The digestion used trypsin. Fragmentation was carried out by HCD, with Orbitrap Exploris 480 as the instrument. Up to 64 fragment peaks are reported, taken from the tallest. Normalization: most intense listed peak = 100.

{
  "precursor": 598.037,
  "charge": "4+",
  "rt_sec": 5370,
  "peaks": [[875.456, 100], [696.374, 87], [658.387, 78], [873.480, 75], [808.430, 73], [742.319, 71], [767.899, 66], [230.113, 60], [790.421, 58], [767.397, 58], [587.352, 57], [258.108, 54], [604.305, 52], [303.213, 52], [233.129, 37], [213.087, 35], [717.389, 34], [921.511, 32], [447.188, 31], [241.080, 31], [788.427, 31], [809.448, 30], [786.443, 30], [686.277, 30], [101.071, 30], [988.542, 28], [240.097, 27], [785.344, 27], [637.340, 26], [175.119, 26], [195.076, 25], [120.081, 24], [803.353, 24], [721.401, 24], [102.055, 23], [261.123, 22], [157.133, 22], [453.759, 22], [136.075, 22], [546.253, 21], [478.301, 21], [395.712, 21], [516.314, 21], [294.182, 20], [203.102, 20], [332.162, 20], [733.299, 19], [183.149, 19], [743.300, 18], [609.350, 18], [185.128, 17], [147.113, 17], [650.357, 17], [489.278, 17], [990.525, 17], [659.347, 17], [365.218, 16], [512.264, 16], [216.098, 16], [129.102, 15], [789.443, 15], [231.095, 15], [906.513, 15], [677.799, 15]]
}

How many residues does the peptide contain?
Length: 21 residues.

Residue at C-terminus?
It is lysine (K).

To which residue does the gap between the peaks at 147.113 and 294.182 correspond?
The gap equals 147.069 and corresponds to phenylalanine (F), which has a residue mass of 147.068.

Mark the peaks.
imm E (102.055), imm F (120.081), y1-H2O (129.102), y1 (147.113), a2 (203.102), b2-H2O (213.087), b2 (231.095), y2 (294.182), int. LSM (332.162), y3 (365.218), y8²⁺ (453.759), y4 (478.301), y5 (609.350), b12²⁺ (677.799), y6 (696.374), b13²⁺ (742.319), y8 (906.513)

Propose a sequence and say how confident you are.
TEAEIERHADDSEPLSMLAFK (prob. 99%)
Probable second peptide in the scan: QEPYADVISAIDADKR, 3+, precursor 597.64. Ions: y1 (175.119), b2 (258.108), y2 (303.213), y4 (489.278), y5 (604.305), y6 (717.389), y7 (788.427), b7 (803.353), y8 (875.456), y9 (988.542)